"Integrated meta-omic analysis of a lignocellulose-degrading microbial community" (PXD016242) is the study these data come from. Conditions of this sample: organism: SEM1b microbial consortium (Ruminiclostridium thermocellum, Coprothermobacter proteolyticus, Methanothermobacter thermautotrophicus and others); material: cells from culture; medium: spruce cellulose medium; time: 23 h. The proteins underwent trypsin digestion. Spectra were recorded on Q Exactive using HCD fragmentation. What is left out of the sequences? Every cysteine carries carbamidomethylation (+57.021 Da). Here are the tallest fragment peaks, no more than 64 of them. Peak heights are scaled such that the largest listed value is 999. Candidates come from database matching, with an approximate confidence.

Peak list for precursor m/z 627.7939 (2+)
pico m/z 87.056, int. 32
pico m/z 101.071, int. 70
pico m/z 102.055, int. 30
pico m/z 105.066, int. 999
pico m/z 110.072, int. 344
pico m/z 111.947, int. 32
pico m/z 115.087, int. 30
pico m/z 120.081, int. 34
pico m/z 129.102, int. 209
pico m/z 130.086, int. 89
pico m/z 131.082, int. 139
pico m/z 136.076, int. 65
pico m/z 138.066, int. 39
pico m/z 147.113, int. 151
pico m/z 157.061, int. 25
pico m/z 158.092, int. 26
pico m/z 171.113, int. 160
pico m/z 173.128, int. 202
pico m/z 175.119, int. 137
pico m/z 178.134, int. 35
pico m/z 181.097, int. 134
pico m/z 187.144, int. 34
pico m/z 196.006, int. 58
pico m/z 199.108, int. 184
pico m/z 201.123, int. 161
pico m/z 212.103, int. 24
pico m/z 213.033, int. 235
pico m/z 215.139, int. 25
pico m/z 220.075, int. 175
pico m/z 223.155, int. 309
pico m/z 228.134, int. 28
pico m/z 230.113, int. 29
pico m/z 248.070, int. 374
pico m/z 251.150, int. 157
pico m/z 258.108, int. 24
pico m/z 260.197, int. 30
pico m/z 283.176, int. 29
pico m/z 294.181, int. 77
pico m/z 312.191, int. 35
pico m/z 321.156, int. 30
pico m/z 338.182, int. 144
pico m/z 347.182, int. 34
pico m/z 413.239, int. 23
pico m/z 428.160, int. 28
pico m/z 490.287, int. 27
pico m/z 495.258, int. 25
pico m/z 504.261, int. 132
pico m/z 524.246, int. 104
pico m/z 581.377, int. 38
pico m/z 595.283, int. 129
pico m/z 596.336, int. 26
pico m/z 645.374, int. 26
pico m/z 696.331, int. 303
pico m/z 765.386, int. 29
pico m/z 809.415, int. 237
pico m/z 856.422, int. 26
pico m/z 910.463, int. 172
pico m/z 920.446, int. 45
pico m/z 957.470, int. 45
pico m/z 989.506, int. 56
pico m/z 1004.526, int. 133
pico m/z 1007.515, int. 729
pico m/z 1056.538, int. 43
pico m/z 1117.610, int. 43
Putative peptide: SCPTLTAGEYR
Chance of being right: 99%
Next best: none found
Modifications: only the fixed ones
Monoisotopic mass: 1253.5710 Da
Precursor mass error: +1.8 ppm
Matched intensity: 41%
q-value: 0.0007
Protein: Tryptophan synthase beta chain 2 (trpB2, O27520)
Position in protein: 294-304
Interpreted peaks:
| m/z | ion |
|---|---|
| 175.119 | y1 +R |
| 338.182 | y2 +Y |
| 524.246 | y4 +GE |
| 595.283 | y5 +A |
| 696.331 | y6 +T |
| 809.415 | y7 +L |
| 910.463 | y8 +T |
| 1007.515 | y9 +P |
| 504.261 | y9++ |
| 248.070 | b2 +SC |
| 158.092 | y1-NH3 |
| 321.156 | y2-NH3 |
| 989.506 | y9-H2O |
| 495.258 | y9-H2O++ |
| 428.160 | b4-H2O |
| 220.075 | a2 |
| 212.103 | internal-TAG-H2O |
| 230.113 | internal-TAG |
| 258.108 | internal-AGE |
| 294.181 | internal-PTL-H2O |
| 312.191 | internal-PTL |
| 413.239 | internal-PTLT |
| 102.055 | immonium E |
| 136.076 | immonium Y |